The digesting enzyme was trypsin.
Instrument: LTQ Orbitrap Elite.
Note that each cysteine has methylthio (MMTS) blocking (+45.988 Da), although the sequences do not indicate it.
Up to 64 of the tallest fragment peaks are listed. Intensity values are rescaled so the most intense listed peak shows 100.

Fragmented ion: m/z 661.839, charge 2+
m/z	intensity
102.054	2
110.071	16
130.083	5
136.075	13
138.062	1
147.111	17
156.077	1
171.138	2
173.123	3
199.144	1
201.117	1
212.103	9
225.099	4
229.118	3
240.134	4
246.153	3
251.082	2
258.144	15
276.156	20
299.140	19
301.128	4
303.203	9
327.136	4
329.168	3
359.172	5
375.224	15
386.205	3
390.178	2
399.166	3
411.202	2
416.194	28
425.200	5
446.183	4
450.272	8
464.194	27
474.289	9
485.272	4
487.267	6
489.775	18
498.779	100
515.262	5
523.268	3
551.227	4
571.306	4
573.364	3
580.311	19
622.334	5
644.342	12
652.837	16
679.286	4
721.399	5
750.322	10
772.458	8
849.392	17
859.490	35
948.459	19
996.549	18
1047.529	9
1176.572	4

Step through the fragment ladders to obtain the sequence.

Precursor record: m/z 661.839 | charge 2+ | neutral mass 1321.663 Da.

Here is the y series, read from the C-terminus and starting from water plus a proton (19.018):
y1 147.111: +128.093 = K
y2 276.156: +129.045 = E
y3 375.224: +99.068 = V
y4 474.289: +99.065 = V
y5 573.364: +99.075 = V
y7 772.458: +199.094 = tentatively A + Q, order unknown
y8 859.490: +87.032 = S
y9 996.549: +137.059 = H
Subtracting the last y ion from MH+: 326.12 = possibly Y + Y

b series, N-terminal residue first, counted from a proton (1.007):
b2 327.136: +326.129 = possibly Y + Y
b3 464.194: +137.058 = H
b4 551.227: +87.033 = S
b5 679.286: +128.059 = Q
b6 750.322: +71.036 = A
b7 849.392: +99.070 = V
b8 948.459: +99.067 = V
b9 1047.529: +99.070 = V
b10 1176.572: +129.043 = E
From the end of the b ladder to the whole peptide (MH+, less water): 128.09 = K

Putting the steps together: {326.129}HSQAVVVEK. This is not a full sequence.

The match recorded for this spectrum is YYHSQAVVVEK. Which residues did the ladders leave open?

326.129 Da is YY, whose residues add up to 326.127.
Whole peptide: calculated 1321.667 Da, measured 1321.663.

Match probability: 99%
Peak annotations:
| m/z | ion |
|---|---|
| 147.111 | y_1 |
| 276.156 | y_2 |
| 375.224 | y_3 |
| 474.289 | y_4 |
| 573.364 | y_5 |
| 772.458 | y_7 |
| 859.490 | y_8 |
| 996.549 | y_9 |
| 498.779 | y_9(2+) |
| 580.311 | y_10(2+) |
| 327.136 | b_2 |
| 464.194 | b_3 |
| 551.227 | b_4 |
| 679.286 | b_5 |
| 750.322 | b_6 |
| 849.392 | b_7 |
| 425.200 | b_7(2+) |
| 948.459 | b_8 |
| 1047.529 | b_9 |
| 1176.572 | b_10 |
| 258.144 | y_2-18 |
| 489.775 | y_9-18(2+) |
| 571.306 | y_10-18(2+) |
| 446.183 | b_3-18 |
| 416.194 | b_7-18(2+) |
| 515.262 | b_9-18(2+) |
| 299.140 | a_2 |
| 652.837 | parent-18(2+) |
| 199.144 | internal VV |
| 225.099 | internal HS |
| 229.118 | internal VE |
| 301.128 | internal YH |
| 386.205 | internal SQAV |
| 102.054 | imm E |
| 110.071 | imm H |
| 136.075 | imm Y |